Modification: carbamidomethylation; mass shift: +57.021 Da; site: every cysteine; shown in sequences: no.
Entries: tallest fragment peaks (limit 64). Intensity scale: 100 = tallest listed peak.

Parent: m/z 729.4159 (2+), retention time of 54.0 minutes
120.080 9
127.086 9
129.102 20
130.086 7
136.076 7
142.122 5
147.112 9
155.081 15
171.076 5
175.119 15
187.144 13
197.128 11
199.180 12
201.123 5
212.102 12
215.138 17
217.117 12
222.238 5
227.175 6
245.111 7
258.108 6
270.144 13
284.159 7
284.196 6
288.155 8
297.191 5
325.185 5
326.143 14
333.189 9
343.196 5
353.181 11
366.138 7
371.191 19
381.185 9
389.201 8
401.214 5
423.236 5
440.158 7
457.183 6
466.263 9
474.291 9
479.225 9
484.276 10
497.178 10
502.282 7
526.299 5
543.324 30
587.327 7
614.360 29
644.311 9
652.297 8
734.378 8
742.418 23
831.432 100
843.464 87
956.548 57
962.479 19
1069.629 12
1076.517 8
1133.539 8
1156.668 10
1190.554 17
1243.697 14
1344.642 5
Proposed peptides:
  LTSSLITQAPISAR	99%
PTMs: none
Calculated monoisotopic mass: 1456.8249 Da
Matched intensity: 52%
Cleavages seen: 10 of 13
Source protein: TELO2-interacting protein 1 homolog (Tti1, Q91V83)
Species: Mus musculus
Neutral mass: 1456.817 Da
Stretches of unproven order: L1-T2, P10-I11, S12-A13
Explained peaks:
y1 175.119
y3 333.189
y5 543.324
y6 614.360
y7 742.418
y8 843.464
y9 956.548
y10 1069.629
y11 1156.668
y12 1243.697
b2 215.138
b4 389.201
b5 502.282
y5-NH3 526.299
b2-H2O 197.128
b3-H2O 284.159
b4-H2O 371.191
b5-H2O 484.276
a2 187.144
a5 474.291
internal LI-CO 199.180
internal SL 201.123
internal LI 227.175
internal SSL-H2O 270.144
internal SSL 288.155
internal ITQ-H2O 325.185
internal ITQ 343.196

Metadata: The biological source of the sample is Mus musculus. Recorded for this sample: material: male germ cells; fraction: fraction 5. Cleaved with trypsin. The mass spectrometer used was Q Exactive HF, with HCD as the fragmentation method.